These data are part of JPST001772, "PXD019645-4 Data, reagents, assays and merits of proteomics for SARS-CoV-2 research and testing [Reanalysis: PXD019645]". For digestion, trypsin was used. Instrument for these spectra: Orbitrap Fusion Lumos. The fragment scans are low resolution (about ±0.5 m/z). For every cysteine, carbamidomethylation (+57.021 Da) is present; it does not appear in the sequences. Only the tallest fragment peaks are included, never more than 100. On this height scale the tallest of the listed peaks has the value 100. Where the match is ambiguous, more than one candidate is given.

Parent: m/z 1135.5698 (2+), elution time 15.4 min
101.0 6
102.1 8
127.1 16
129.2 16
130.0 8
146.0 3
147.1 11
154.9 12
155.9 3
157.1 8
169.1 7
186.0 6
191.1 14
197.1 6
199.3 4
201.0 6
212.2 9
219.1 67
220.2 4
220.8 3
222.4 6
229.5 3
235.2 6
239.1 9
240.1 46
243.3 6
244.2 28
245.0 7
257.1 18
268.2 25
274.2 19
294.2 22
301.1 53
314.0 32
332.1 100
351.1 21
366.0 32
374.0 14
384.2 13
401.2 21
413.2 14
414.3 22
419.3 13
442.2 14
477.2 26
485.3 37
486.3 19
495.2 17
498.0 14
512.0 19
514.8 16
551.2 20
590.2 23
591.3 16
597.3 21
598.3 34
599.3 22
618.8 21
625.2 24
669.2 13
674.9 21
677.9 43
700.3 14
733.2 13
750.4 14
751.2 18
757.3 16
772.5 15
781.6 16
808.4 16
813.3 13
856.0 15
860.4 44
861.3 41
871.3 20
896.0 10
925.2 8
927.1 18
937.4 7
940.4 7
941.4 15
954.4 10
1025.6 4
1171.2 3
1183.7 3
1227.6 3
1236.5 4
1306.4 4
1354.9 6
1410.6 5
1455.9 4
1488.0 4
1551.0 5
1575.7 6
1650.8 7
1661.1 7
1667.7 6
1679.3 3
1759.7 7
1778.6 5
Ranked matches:
1. M[Oxidation]ALSGQQQGPPVAEMMLALGPK [firm, 99%]
Modified residues: oxidation on M1
Theoretical neutral mass: 2269.1269 Da
Mass error: -0.8 ppm
Matched intensity: 32%
Residues whose order the peaks leave open: M1-A2, G5-E14
Peak assignments:
* 129.2 = y(1)-H2O
* 147.1 = y(1)
* 191.1 = a(2)
* 201.0 = b(2)-H2O
* 219.1 = b(2)
* 244.2 = y(2)
* 301.1 = y(3)
* 314.0 = b(3)-H2O
* 332.1 = b(3)
* 401.2 = b(4)-H2O
* 414.3 = y(4)
* 419.3 = b(4)
* 485.3 = y(5)
* 598.3 = y(6)
* 860.4 = b(8) or y(8)
* 1410.6 = b(14)